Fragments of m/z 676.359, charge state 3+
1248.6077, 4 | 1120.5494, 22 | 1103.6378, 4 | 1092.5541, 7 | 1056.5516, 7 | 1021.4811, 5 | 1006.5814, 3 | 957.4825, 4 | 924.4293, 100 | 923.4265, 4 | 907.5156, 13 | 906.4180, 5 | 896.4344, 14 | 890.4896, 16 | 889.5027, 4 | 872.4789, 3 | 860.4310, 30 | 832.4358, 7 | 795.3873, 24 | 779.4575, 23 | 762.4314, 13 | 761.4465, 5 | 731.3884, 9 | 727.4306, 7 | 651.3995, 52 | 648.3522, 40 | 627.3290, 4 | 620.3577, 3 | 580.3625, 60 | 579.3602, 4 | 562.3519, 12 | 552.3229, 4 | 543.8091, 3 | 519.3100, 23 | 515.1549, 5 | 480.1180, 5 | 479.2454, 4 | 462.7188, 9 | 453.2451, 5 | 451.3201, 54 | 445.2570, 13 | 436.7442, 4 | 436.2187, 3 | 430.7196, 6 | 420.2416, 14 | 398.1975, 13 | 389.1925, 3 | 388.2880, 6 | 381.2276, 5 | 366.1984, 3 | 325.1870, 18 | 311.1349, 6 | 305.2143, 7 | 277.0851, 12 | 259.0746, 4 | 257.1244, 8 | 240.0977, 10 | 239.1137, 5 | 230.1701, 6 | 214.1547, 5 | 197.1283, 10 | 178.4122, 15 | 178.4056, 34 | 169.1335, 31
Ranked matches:
  (+304.21)-DVEM(+15.99)EPVQQAEK(+304.21) 0.99
Matched intensity: 80%
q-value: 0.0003
From protein: Rho-associated protein kinase 1 (ROCK1, Q13464)
Protein positions: 1209-1220
Protein's organism: Homo sapiens
Precursor neutral mass: 2026.055 Da
Order taken from the database: none
Ions assigned: 169.1335: internal PV-28 | 197.1283: internal PV | 257.1244: internal QQ | 259.0746: internal EM(+15.99)-18 | 277.0851: internal EM(+15.99) | 305.2143: cleaved tag | 325.1870: internal PVQ | 381.2276: y4-18(2+) | 420.2416: b1 | 445.2570: y5-18(2+) | 451.3201: y1 | 453.2451: internal PVQQ | 519.3100: b2 | 543.8091: y7-17(2+) | 552.3229: y7(2+) | 562.3519: y2-18 | 580.3625: y2 | 620.3577: a3 | 648.3522: b3 | 651.3995: y3 | 731.3884: b4-64 | 761.4465: y4-18 | 762.4314: y4-17 | 779.4575: y4 | 795.3873: b4 | 860.4310: b5-64 | 889.5027: y5-18 | 890.4896: y5-17 | 896.4344: a5 | 906.4180: b5-18 | 907.5156: y5 | 924.4293: b5 | 957.4825: b6-64 | 1006.5814: y6 | 1021.4811: b6 | 1056.5516: b7-64 | 1092.5541: a7 | 1103.6378: y7 | 1120.5494: b7 | 1248.6077: b8

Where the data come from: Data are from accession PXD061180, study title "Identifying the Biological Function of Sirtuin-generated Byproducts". Species of origin: Homo sapiens. Proteins were subjected to digestion with trypsin. Mass spectrometer Orbitrap Fusion Lumos, fragmentation HCD.